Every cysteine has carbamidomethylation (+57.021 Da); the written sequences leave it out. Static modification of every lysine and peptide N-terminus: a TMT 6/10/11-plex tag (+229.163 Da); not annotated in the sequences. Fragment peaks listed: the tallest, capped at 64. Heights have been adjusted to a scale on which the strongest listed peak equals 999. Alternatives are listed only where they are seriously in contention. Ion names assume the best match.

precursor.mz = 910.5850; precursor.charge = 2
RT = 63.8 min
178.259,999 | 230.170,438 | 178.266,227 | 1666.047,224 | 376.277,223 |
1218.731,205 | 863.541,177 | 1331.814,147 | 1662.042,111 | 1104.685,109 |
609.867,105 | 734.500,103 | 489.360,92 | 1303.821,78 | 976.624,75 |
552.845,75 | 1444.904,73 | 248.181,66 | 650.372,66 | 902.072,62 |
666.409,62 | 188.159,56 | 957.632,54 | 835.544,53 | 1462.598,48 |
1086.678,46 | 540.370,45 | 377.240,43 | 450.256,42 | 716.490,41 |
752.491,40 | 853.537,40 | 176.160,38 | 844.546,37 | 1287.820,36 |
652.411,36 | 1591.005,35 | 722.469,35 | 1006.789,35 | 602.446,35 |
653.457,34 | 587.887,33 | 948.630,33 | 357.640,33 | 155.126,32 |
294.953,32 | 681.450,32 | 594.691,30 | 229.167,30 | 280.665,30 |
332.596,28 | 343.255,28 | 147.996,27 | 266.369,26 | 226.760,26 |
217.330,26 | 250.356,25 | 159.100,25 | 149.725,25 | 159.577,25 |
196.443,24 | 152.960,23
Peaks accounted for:
m/z 230.170: cleaved tag
m/z 376.277: y(1)
m/z 1218.731: b(6)
m/z 863.541: b(3)
m/z 1331.814: b(7)
m/z 1104.685: b(5)
m/z 609.867: b(6)^2
m/z 734.500: b(2)
m/z 489.360: y(2)
m/z 1303.821: a(7)
m/z 976.624: b(4)
m/z 552.845: b(5)^2
m/z 1444.904: b(8)
m/z 902.072: precursor-NH3^2
m/z 666.409: b(7)^2
m/z 957.632: y(6)
m/z 835.544: a(3)
m/z 1086.678: y(7)
m/z 377.240: b(1)
m/z 716.490: y(4)
m/z 844.546: y(5)
m/z 722.469: y(8)^2
m/z 602.446: y(3)
m/z 948.630: a(4)
Putative IDs:
* FKEIQNLIK 70%
* FKEIQNIIK 25%
The I/L forms fit the peaks equally well.

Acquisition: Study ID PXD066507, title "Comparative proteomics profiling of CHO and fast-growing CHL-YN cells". Source organism: Cricetulus griseus. Sample conditions: tmt channels: CHO-K1-IgG cells, CHL-YN-IgG cells, lung tissue (triplicates); fraction: 23. Enzymatic digestion was performed using trypsin. Mass spectrometer: Orbitrap Fusion Lumos. Fragmentation method: HCD.